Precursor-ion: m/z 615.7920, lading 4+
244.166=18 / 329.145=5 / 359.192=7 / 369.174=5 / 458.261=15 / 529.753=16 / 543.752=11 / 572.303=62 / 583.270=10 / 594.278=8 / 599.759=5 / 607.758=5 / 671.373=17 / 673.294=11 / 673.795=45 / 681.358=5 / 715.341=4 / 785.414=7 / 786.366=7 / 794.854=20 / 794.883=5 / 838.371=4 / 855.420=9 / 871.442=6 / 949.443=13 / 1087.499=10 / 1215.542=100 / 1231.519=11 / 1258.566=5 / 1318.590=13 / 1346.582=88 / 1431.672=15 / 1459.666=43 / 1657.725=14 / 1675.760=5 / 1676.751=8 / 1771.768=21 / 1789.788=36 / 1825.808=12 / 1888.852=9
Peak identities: {"y2+ +PK": 244.166, "y3+ +D": 359.192, "y4+ +V": 458.261, "y5+ +N": 572.303, "y6+ +V": 671.373, "y7+ +N": 785.414, "b6+": 673.294, "b7+ +L": 786.366, "b8+ +Y": 949.443, "b9++ +H": 543.752, "b10+ +E": 1215.542, "b11+ +M": 1346.582, "b11++": 673.795, "b12+ +I": 1459.666, "b13++ +E": 794.854, "b14+ +S": 1675.760, "b14++": 838.371, "b15+ +N": 1789.788, "b16+ +V": 1888.852, "y8-NH3+": 855.420, "b10-NH3++": 599.759, "b14-H2O+": 1657.725, "b15-H2O+": 1771.768, "a11+": 1318.590, "a12+": 1431.672, "internal-NVD": 329.145, "b14+ iso1": 1676.751}
Putative peptide: TREGNDLYHEMIESNVNVDPK, 0.99
Modified residues: none; Elemental formula: C103H162N30O38S; Calculated mass: 2459.1387 Da; Matched intensity: 86%; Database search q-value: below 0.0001; Protein match: ATP synthase subunit beta (atpD, Q9A2V9); Protein positions: 246-266; Taxon: Caulobacter vibrioides; Neutral mass: 2459.139 Da; Order taken from the database: T1-D6, P20-K21

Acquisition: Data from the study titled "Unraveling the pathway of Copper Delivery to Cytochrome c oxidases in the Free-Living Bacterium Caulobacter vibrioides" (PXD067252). Organism: Caulobacter vibrioides NA1000. Sample conditions: strain: NA1000; material: whole cells. Protease: trypsin. Instrument of acquisition: timsTOF Pro.